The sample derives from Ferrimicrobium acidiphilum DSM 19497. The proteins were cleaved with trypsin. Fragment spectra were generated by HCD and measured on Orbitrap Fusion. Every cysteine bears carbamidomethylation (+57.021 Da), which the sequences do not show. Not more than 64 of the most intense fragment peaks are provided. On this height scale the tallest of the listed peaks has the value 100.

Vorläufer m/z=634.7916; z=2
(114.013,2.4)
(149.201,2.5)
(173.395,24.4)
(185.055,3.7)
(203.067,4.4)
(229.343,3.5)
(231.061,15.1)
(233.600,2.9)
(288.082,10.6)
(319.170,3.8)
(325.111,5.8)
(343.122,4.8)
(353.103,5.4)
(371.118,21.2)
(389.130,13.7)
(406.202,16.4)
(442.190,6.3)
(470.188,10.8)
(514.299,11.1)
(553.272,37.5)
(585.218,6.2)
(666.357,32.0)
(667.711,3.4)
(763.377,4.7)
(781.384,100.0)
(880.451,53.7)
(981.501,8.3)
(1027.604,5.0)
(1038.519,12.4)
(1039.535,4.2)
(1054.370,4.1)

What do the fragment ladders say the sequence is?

The precursor sits at m/z 634.7916 with charge 2+, so the neutral mass is 1267.569 Da.

y-ion ladder, read starting at the C-terminus, from H2O plus a proton (19.018):
y? 319.170: +300.152 = an unassigned stretch
y? 406.202: +87.032 = S
y? 553.272: +147.070 = F
y? 666.357: +113.085 = L/I
y? 781.384: +115.027 = D
y? 880.451: +99.067 = V
y? 981.501: +101.050 = T
y? 1038.519: +57.018 = G
Beyond the last y ion, up to the whole peptide (MH+): 230.06 = possibly D + D

b series, read from the N-terminus, beginning at a proton (1.007):
b2 231.061: +230.054 = possibly D + D
b3 288.082: +57.021 = G
b4 389.130: +101.048 = T

From these steps alone: [230.054]GTVDLFS[300.152]. Each L may be isoleucine.

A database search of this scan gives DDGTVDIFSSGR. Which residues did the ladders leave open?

230.054: DD, 230.054 by calculation
300.152: SGR, 300.155 by calculation
Total: 1267.568 Da calculated, 1267.569 Da from the precursor.

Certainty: 0.99
Explained peaks:
m/z 203.07: a2
m/z 231.06: b2
m/z 288.08: b3
m/z 319.17: y3
m/z 371.12: b4-H2O
m/z 389.13: b4
m/z 406.20: y4
m/z 470.19: b5-H2O
m/z 553.27: y5
m/z 585.22: b6-H2O
m/z 666.36: y6
m/z 763.38: y7-H2O
m/z 781.38: y7
m/z 880.45: y8
m/z 981.50: y9
m/z 1038.52: y10